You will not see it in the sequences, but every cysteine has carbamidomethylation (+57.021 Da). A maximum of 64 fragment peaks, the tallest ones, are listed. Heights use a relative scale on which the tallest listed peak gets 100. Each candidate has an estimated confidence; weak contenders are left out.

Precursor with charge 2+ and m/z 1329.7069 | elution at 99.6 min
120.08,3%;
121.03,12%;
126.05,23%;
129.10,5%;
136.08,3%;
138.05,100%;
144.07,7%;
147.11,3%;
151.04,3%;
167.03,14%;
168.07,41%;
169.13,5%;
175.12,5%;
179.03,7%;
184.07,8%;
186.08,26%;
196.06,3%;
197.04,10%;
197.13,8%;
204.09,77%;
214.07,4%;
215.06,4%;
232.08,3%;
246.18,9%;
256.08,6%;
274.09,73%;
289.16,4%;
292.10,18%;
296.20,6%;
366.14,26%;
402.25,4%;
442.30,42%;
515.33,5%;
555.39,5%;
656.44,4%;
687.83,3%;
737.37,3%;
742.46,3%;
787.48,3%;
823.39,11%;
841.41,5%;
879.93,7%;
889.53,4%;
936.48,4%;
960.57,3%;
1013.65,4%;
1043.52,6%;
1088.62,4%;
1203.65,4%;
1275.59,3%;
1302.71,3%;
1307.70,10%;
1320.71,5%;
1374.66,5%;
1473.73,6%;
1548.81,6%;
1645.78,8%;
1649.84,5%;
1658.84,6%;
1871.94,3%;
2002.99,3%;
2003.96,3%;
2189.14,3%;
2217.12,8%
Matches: {"TPEEIRDGFTEVVGDLLMTLPVVK": "98%"}
Modified residues: none
Molecular formula: C119H196N28O38S
Calculated monoisotopic mass: 2657.3986 Da
Matched intensity: 23%
Bond coverage: 12 of 23
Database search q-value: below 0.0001
Taxon: Dicentrarchus labrax
Neutral mass: 2657.399 Da
Residues the ladder does not order: T1-D7, G8-E11, G14-D15, P21-V22
Annotated peaks:
120.08: imm(F)
129.10: y1-H2O+
147.11: y1+
246.18: y2+
296.20: internal-PVV
442.30: y4+
555.39: y5+
656.44: y6+
687.83: b12++
737.37: b13++
787.48: y7+
823.39: b15++
841.41: b7+
879.93: b16++
936.48: b17++
1013.65: y9+
1043.52: b19-H2O++
1275.59: b11+
1320.71: parent-H2O++
1374.66: b12+
1473.73: b13+
1645.78: b15+
1871.94: b17+
2002.99: b18+
2217.12: b20+

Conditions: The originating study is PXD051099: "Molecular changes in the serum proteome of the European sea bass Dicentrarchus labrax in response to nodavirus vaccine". This one is from Dicentrarchus labrax. Sample conditions: material: blood serum. enzyme=trypsin. Spectra were acquired on Orbitrap Exploris 480.